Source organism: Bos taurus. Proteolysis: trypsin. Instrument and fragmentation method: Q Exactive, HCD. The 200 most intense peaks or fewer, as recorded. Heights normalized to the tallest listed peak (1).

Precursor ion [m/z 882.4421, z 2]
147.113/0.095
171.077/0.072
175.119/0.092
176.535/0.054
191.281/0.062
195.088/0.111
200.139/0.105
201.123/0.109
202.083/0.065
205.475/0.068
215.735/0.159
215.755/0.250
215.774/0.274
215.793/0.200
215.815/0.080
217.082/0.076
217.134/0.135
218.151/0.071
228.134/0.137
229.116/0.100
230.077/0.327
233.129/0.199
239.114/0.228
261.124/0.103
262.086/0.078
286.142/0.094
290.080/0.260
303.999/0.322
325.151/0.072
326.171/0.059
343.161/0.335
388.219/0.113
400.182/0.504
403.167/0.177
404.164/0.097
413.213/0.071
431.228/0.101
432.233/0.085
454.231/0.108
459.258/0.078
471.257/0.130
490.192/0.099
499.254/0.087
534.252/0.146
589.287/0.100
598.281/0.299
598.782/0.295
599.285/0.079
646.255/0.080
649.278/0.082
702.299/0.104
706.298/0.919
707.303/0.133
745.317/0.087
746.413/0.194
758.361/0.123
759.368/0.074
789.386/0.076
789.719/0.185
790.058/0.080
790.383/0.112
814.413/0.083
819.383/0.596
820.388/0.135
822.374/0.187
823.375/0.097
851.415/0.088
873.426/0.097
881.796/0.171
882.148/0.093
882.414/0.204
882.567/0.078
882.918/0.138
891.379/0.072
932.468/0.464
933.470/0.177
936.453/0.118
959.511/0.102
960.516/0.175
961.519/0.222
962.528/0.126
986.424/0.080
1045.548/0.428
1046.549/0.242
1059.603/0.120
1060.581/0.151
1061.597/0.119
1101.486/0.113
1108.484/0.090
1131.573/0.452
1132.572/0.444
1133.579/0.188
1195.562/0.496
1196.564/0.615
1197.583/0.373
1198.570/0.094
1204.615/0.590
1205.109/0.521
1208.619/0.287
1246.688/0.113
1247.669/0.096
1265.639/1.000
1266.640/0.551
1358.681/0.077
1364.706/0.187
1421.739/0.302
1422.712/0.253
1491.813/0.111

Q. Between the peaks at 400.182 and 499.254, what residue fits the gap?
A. The interval measures 99.072 and matches valine (V), residue mass 99.068.

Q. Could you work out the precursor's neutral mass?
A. (m/z − 1.00728) × 2 = 1762.870 Da.

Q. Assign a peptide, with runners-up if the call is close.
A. NDLGVGYLLIGDNDSAK
Conf.: firm, 99%

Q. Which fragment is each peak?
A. y12 at 1265.64, y7 at 706.30, y8 at 819.38, y12 isotope at 1266.64, b4 at 400.18, y9 at 932.47, y10 at 1045.55, b3 at 343.16, b2 at 230.08, y14 at 1421.74, y11 at 1208.62, y10 isotope at 1046.55, y13 at 1364.71, y9 isotope at 933.47, y5 at 534.25, y8 isotope at 820.39, y7 isotope at 707.30, a5 at 471.26, y2-NH3 at 201.12, y2-H2O at 200.14, y1 at 147.11, internal DLG at 286.14, b5 at 499.25, b8-H2O at 814.41, y6 at 649.28, b3-H2O at 325.15, y2 at 218.15, a2 at 202.08
Apparently also in the isolation window: C(+57.02)ELSSSVQTDINLPYLTM(+15.99)DASGPK [z=3] - b2 at 290.08, y4 at 388.22, b3 at 403.17, y5 at 459.26, y11 at 1195.56